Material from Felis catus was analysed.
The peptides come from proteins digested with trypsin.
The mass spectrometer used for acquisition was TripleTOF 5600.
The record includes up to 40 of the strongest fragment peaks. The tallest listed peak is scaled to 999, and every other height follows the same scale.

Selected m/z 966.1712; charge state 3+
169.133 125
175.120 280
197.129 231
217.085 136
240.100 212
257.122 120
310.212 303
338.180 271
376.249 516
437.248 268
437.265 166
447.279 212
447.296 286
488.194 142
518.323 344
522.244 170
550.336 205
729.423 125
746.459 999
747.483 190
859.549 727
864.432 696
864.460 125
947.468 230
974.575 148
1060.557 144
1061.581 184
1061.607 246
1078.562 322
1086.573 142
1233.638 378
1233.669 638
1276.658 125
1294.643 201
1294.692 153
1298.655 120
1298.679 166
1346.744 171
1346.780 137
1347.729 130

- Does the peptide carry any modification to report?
  Yes, the peptide bears an iTRAQ 8-plex tag on the N-terminus.

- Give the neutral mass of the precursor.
  Taking the proton mass 1.00728 off the m/z and then multiplying by 3 gives 2895.492 Da.

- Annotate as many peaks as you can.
  175.120 is y1+; 338.180 is y2+; 437.248 is y3+; 550.336 is y4+; 746.459 is y6+; 859.549 is y7+; 974.575 is y8+; 1061.607 is y9+; 1233.638 is y11+; 1346.744 is y12+; 376.249 is b1+; 447.279 is b2+; 518.323 is b3+; 864.432 is b7+; 1078.562 is b9+; 1294.643 is b11+; 729.423 is y6-NH3+; 947.468 is b8-H2O+; 1060.557 is b9-H2O+; 169.133 is int. PV-CO; 197.129 is int. PV; 257.122 is int. QQ; 310.212 is int. IPV

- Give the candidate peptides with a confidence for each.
  - (itraq8)-AAASSGDTLSEQQLGDSDIPVIVYR, near certain